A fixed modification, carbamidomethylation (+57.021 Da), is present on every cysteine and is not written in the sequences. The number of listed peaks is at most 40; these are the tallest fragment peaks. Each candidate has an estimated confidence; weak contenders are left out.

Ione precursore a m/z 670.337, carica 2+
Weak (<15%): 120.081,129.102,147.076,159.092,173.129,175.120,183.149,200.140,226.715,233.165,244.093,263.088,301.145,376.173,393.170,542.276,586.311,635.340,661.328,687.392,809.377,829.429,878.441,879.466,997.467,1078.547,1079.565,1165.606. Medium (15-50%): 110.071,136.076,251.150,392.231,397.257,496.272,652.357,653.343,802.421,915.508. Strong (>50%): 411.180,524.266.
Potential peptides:
1. SSSYLDNLVWR, 99%
PTMs: none | Elemental formula: C60H90N16O19 | Intensity explained: 22% | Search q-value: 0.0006 | Stretches of unproven order: S3-Y4, N7-W10
Annotation:
imm. Y	136.076
a2	147.076
imm. W	159.092
y1	175.120
b3-H2O	244.093
precursor-H2O++	661.328
y5	687.392
y6	802.421
y7	915.508
y9	1165.606

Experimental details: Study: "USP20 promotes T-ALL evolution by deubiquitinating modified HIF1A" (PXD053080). Source organism: Homo sapiens. Recorded for this sample: material: cell lysate immunoprecipitate; genotype: USP20-Flag overexpression; treatment: anti-Flag (USP20-Flag) pull-down. Enzyme used for proteolysis: trypsin. Data acquired on Orbitrap Exploris 480. The peak lists were processed by MaxQuant, which moves fragments of known charge to their 1+ m/z.